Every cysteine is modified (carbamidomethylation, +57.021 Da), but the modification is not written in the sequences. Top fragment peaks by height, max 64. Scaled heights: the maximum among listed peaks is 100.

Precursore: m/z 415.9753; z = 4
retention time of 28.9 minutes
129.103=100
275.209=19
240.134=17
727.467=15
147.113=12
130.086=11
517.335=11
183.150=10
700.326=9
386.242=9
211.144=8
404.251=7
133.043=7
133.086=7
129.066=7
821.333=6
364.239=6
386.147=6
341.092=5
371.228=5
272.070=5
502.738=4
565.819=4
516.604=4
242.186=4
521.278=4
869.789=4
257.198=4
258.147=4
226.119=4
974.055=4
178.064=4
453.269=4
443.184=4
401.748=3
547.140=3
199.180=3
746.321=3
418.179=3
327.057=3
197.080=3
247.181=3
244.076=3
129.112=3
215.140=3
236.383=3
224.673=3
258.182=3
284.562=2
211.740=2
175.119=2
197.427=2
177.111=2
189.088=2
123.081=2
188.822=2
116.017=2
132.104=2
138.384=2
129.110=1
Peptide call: no reliable match
Measured neutral mass: 1659.872 Da

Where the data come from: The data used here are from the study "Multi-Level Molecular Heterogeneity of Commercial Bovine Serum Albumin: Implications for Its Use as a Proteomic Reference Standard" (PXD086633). Species: Bos taurus. Recorded for this sample: material: commercial serum albumin preparation; commercial source: Sigma-Aldrich; extract: reduced, carbamidomethylated, trypsin digest. Enzyme: trypsin. Note that the data were acquired on Q Exactive with HCD fragmentation.